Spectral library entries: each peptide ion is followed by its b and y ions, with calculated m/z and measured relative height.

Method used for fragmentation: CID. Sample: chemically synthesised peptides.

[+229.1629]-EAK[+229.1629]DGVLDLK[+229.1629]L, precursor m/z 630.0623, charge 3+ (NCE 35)
  359.213, 4 [b1]
  394.258, 3 [b3²⁺]
  415.781, 4 [y5²⁺]
  430.250, 2 [b2]
  451.771, 100 [b4²⁺]
  480.282, 12 [b5²⁺]
  489.360, 10 [y2]
  529.816, 20 [b6²⁺]
  586.358, 28 [b7²⁺]
  602.444, 43 [y3]
  643.871, 62 [b8²⁺]
  700.414, 9 [b9²⁺]
  717.471, 11 [y4]
  729.968, 2 [y9²⁺]
  765.487, 11 [y10²⁺]
  787.508, 1 [b3]
  830.555, 17 [y5]
  902.535, 4 [b4]
  929.623, 2 [y6]
  986.645, 28 [y7]
  1058.625, 1 [b6]
  1101.672, 4 [y8]
  1286.736, 2 [b8]

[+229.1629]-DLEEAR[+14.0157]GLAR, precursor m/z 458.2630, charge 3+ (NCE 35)
  175.119, 3 [y1]
  329.211, 100 [y6²⁺]
  345.197, 6 [b1]
  416.262, 8 [y4]
  479.264, 2 [b6²⁺]
  514.796, 10 [y9²⁺]
  564.317, 7 [b8²⁺]
  586.378, 5 [y5]
  587.324, 12 [b3]
  599.835, 14 [b9²⁺]
  716.366, 41 [b4]
  787.404, 3 [b5]

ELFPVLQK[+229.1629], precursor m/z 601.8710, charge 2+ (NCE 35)
  243.134, 6 [b2]
  376.276, 19 [y1]
  390.202, 5 [b3]
  407.273, 100 [y5²⁺]
  480.808, 24 [y6²⁺]
  487.255, 2 [b4]
  504.334, 26 [y2]
  586.324, 5 [b5]
  617.418, 23 [y3]
  699.408, 8 [b6]
  716.487, 2 [y4]
  813.540, 34 [y5]
  827.466, 3 [b7]
  960.608, 2 [y6]

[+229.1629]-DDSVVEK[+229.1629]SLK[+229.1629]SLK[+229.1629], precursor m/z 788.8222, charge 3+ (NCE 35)
  345.197, 78 [b1]
  376.276, 48 [y1]
  460.224, 41 [b2]
  467.328, 9 [y4²⁺]
  489.360, 22 [y2]
  523.871, 3 [y5²⁺]
  547.256, 11 [b3]
  567.387, 14 [y6²⁺]
  576.392, 30 [y3]
  616.350, 20 [b7²⁺]
  646.325, 17 [b4]
  659.866, 25 [b8²⁺]
  716.408, 24 [b9²⁺]
  745.393, 85 [b5]
  746.016, 58 [y7²⁺]
  810.537, 18 [y8²⁺]
  860.071, 20 [y9²⁺]
  874.436, 43 [b6]
  895.037, 29 [b10²⁺]
  909.605, 13 [y10²⁺]
  933.650, 21 [y4]
  938.553, 11 [b11²⁺]
  953.121, 100 [y11²⁺]
  995.095, 21 [b12²⁺]
  1010.635, 36 [y12²⁺]
  1046.734, 10 [y5]
  1133.766, 18 [y6]
  1231.693, 34 [b7]
  1318.725, 1 [b8]
  1431.810, 4 [b9]
  1491.024, 1 [y7]

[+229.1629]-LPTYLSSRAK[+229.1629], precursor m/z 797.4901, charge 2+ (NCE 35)
  343.254, 31 [b1]
  376.276, 6 [y1]
  447.313, 3 [y2]
  541.355, 1 [b3]
  574.337, 4 [b8²⁺]
  609.856, 2 [b9²⁺]
  626.367, 29 [y9²⁺]
  690.446, 3 [y4]
  704.418, 4 [b4]
  777.478, 9 [y5]
  817.502, 3 [b5]
  890.562, 6 [y6]
  904.534, 2 [b6]
  1053.625, 3 [y7]
  1147.667, 3 [b8]
  1154.673, 2 [y8]
  1218.704, 4 [b9]
  1251.726, 100 [y9]

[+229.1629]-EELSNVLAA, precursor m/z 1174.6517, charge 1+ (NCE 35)
  359.213, 3 [b1]
  488.255, 13 [b2]
  601.339, 14 [b3]
  688.371, 13 [b4]
  802.414, 62 [b5]
  901.483, 100 [b6]
  1014.567, 96 [b7]
  1085.604, 91 [b8]

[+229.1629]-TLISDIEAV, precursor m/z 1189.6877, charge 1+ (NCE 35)
  444.302, 10 [b2]
  557.386, 21 [b3]
  644.418, 8 [b4]
  759.445, 100 [b5]
  872.529, 48 [b6]
  1001.572, 91 [b7]
  1072.609, 84 [b8]

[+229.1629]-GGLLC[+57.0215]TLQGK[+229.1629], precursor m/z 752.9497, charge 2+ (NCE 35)
  287.192, 12 [b1]
  344.213, 28 [b2]
  376.276, 26 [y1]
  388.247, 1 [y5²⁺]
  433.297, 91 [y2]
  457.297, 82 [b3]
  561.356, 75 [y3]
  570.381, 80 [b4]
  674.440, 65 [y4]
  730.412, 90 [b5]
  775.488, 54 [y5]
  831.460, 43 [b6]
  935.518, 100 [y6]
  944.544, 45 [b7]
  1048.602, 60 [y7]
  1072.602, 62 [b8]
  1129.624, 18 [b9]
  1161.686, 11 [y8]
  1218.708, 15 [y9]

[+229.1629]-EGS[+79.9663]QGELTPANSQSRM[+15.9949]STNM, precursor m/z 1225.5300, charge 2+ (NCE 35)
  359.213, 3 [b1]
  599.216, 3 [y5]
  621.764, 1 [y11²⁺]
  711.291, 2 [b4]
  755.317, 4 [y6]
  768.313, 5 [b5]
  842.349, 8 [y7]
  870.388, 2 [y16²⁺]
  897.355, 22 [b6]
  926.425, 4 [b15²⁺]
  970.408, 5 [y8]
  1010.439, 23 [b7]
  1017.916, 3 [y18²⁺]
  1046.427, 3 [y19²⁺]
  1057.440, 19 [y9]
  1093.983, 100 [b18²⁺]
  1111.487, 5 [b8]
  1151.004, 9 [b19²⁺]
  1171.483, 12 [y10]
  1208.540, 18 [b9]
  1279.577, 3 [b10]
  1339.573, 75 [y12]
  1393.620, 6 [b11]
  1440.621, 30 [y13]
  1553.705, 16 [y14]
  1608.710, 2 [b13]
  1682.747, 1 [y15]
  1739.769, 3 [y16]
  1851.844, 3 [b15]
  1867.827, 7 [y17]

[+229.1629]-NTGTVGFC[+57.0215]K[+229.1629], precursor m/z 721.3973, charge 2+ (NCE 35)
  344.213, 32 [b1]
  370.702, 2 [y4²⁺]
  376.276, 62 [y1]
  445.261, 28 [b2]
  470.760, 2 [y6²⁺]
  499.271, 8 [y7²⁺]
  502.282, 20 [b3]
  536.306, 28 [y2]
  549.794, 44 [y8²⁺]
  603.330, 46 [b4]
  683.375, 36 [y3]
  702.398, 70 [b5]
  740.396, 100 [y4]
  759.420, 24 [b6]
  839.465, 36 [y5]
  906.488, 28 [b7]
  940.512, 14 [y6]
  997.534, 46 [y7]
  1066.519, 22 [b8]
  1098.582, 28 [y8]